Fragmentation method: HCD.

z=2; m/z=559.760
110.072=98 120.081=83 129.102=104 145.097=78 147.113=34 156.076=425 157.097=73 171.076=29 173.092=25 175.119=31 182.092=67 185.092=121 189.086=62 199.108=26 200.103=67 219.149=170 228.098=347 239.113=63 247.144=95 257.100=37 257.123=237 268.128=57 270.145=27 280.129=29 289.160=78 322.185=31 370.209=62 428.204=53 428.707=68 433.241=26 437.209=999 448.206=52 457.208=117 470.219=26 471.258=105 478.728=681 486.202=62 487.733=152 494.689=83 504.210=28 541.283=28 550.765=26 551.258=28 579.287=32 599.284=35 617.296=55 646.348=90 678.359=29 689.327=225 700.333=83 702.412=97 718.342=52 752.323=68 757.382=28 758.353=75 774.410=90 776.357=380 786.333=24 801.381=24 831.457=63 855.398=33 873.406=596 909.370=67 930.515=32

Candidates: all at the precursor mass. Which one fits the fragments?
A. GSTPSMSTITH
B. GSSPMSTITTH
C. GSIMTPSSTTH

(A)

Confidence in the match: 99%
Labelled peaks: 110.072: H immonium | 156.076: y1+ | 157.097: internal PS-CO | 171.076: internal ST-H2O | 185.092: internal PS | 189.086: internal ST | 199.108: internal TP | 228.098: b3-H2O+ | 239.113: y2-H2O+ | 257.123: y2+ | 370.209: y3+ | 428.204: y8-H2O++ | 437.209: y8++ | 471.258: y4+ | 478.728: y9-H2O++ | 487.733: y9++ | 504.210: internal PSMST | 617.296: internal PSMSTI | 689.327: y6+ | 758.353: y7-H2O+ | 776.357: y7+ | 855.398: y8-H2O+ | 873.406: y8+